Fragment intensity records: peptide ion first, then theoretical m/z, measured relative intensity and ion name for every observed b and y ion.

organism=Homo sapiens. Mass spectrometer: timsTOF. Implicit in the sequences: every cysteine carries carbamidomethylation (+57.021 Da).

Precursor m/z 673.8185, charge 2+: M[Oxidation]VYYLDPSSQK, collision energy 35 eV
247.111 (rel. int. 58) b2
362.203 (rel. int. 34) y3
410.174 (rel. int. 84) b3
449.235 (rel. int. 37) y4
546.288 (rel. int. 100) y5
573.238 (rel. int. 76) b4
661.315 (rel. int. 23) y6
686.322 (rel. int. 69) b5
774.399 (rel. int. 51) y7
801.349 (rel. int. 50) b6
937.463 (rel. int. 56) y8
1100.526 (rel. int. 74) y9
1199.594 (rel. int. 17) y10

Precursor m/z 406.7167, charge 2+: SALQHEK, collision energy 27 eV
276.155 (rel. int. 62) y2
413.214 (rel. int. 100) y3
541.273 (rel. int. 91) y4
654.357 (rel. int. 84) y5
666.321 (rel. int. 78) b6
725.394 (rel. int. 73) y6

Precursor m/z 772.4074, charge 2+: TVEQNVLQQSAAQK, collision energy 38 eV
330.166 (rel. int. 87) b3
346.208 (rel. int. 84) y3
504.278 (rel. int. 49) y5
572.267 (rel. int. 29) b5
632.336 (rel. int. 63) y6
671.336 (rel. int. 43) b6
760.395 (rel. int. 76) y7
784.420 (rel. int. 40) b7
873.479 (rel. int. 76) y8
912.479 (rel. int. 49) b8
972.547 (rel. int. 100) y9
1086.590 (rel. int. 26) y10
1214.649 (rel. int. 28) y11
1343.691 (rel. int. 37) y12

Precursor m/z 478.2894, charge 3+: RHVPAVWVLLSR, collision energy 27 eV
393.236 (rel. int. 100) b3
488.319 (rel. int. 87) y4
561.326 (rel. int. 58) b5
587.388 (rel. int. 16) y5
660.394 (rel. int. 78) b6
773.467 (rel. int. 52) y6
846.473 (rel. int. 83) b7

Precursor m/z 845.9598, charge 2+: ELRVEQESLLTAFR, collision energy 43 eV
243.134 (rel. int. 72) b2
494.272 (rel. int. 50) y4
498.303 (rel. int. 57) b4
607.356 (rel. int. 71) y5
627.346 (rel. int. 100) b5
807.472 (rel. int. 9) y7
884.447 (rel. int. 10) b7
936.515 (rel. int. 49) y8
971.479 (rel. int. 63) b8
1064.573 (rel. int. 49) y9
1084.563 (rel. int. 100) b9
1193.616 (rel. int. 27) y10
1292.684 (rel. int. 35) y11

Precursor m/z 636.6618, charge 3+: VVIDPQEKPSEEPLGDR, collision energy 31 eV
427.255 (rel. int. 12) b4
557.304 (rel. int. 33) y5
564.288 (rel. int. 33) y10²⁺
692.839 (rel. int. 31) y12²⁺
741.365 (rel. int. 100) y13²⁺
798.879 (rel. int. 44) y14²⁺
855.421 (rel. int. 43) y15²⁺
904.955 (rel. int. 24) y16²⁺
999.474 (rel. int. 26) y9
1127.569 (rel. int. 15) y10

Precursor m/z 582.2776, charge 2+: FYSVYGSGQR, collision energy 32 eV
303.178 (rel. int. 15) y2
311.139 (rel. int. 36) b2
360.199 (rel. int. 21) y3
398.171 (rel. int. 16) b3
447.231 (rel. int. 17) y4
497.239 (rel. int. 12) b4
504.252 (rel. int. 87) y5
660.303 (rel. int. 13) b5
667.316 (rel. int. 97) y6
717.324 (rel. int. 12) b6
766.384 (rel. int. 40) y7
853.416 (rel. int. 100) y8
1016.480 (rel. int. 26) y9

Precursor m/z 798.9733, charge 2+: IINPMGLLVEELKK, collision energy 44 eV
341.218 (rel. int. 28) b3
388.292 (rel. int. 100) y3
517.334 (rel. int. 36) y4
569.312 (rel. int. 26) b5
626.333 (rel. int. 41) b6
646.377 (rel. int. 50) y5
739.417 (rel. int. 65) b7
745.445 (rel. int. 58) y6
858.529 (rel. int. 46) y7
1028.635 (rel. int. 48) y9
1159.676 (rel. int. 37) y10
1256.728 (rel. int. 33) y11

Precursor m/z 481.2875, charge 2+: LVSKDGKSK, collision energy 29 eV
534.288 (rel. int. 17) y5
543.314 (rel. int. 47) b5
662.383 (rel. int. 19) y6
728.430 (rel. int. 61) b7
749.415 (rel. int. 100) y7
848.484 (rel. int. 70) y8

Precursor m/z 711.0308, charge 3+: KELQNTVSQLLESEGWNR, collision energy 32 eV
357.693 (rel. int. 57) b6²⁺
371.229 (rel. int. 85) b3
450.743 (rel. int. 40) b8²⁺
475.241 (rel. int. 15) y3
495.736 (rel. int. 100) y8²⁺
499.287 (rel. int. 37) b4
514.772 (rel. int. 100) b9²⁺
532.263 (rel. int. 66) y4
571.314 (rel. int. 39) b10²⁺
613.330 (rel. int. 26) b5
627.856 (rel. int. 43) b11²⁺
659.823 (rel. int. 48) y11²⁺
661.305 (rel. int. 55) y5
692.378 (rel. int. 34) b12²⁺
709.357 (rel. int. 14) y12²⁺
714.378 (rel. int. 34) b6
748.337 (rel. int. 66) y6
813.446 (rel. int. 43) b7
877.380 (rel. int. 76) y7
900.479 (rel. int. 30) b8
990.464 (rel. int. 38) y8
1001.995 (rel. int. 44) y17²⁺
1028.537 (rel. int. 14) b9
1103.548 (rel. int. 30) y9
1141.621 (rel. int. 34) b10

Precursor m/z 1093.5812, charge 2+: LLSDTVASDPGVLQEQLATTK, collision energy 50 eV
349.208 (rel. int. 74) y3
429.234 (rel. int. 81) b4
530.282 (rel. int. 81) b5
533.329 (rel. int. 100) y5
629.350 (rel. int. 81) b6
700.388 (rel. int. 91) b7
790.430 (rel. int. 91) y7
902.447 (rel. int. 33) b9
918.489 (rel. int. 35) y8
1284.716 (rel. int. 74) y12
1557.812 (rel. int. 71) y15

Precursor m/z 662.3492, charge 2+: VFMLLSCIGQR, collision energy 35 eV
360.199 (rel. int. 64) y3
378.185 (rel. int. 63) b3
491.269 (rel. int. 87) b4
633.314 (rel. int. 78) y5
720.346 (rel. int. 45) y6
833.430 (rel. int. 68) y7
946.514 (rel. int. 100) y8
1077.554 (rel. int. 71) y9

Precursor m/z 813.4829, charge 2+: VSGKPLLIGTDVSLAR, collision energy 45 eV
372.224 (rel. int. 49) b4
469.277 (rel. int. 24) b5
545.341 (rel. int. 36) y5
660.367 (rel. int. 14) y6
695.445 (rel. int. 100) b7
761.415 (rel. int. 16) y7
808.529 (rel. int. 42) b8
818.437 (rel. int. 46) y8
931.521 (rel. int. 23) y9
1044.605 (rel. int. 50) y10
1254.742 (rel. int. 78) y12

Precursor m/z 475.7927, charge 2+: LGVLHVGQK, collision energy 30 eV
270.181 (rel. int. 36) b3
332.193 (rel. int. 47) y3
431.261 (rel. int. 89) y4
520.324 (rel. int. 13) b5
568.320 (rel. int. 100) y5
619.393 (rel. int. 34) b6
676.414 (rel. int. 25) b7
681.404 (rel. int. 64) y6
780.473 (rel. int. 73) y7
804.473 (rel. int. 28) b8
837.494 (rel. int. 42) y8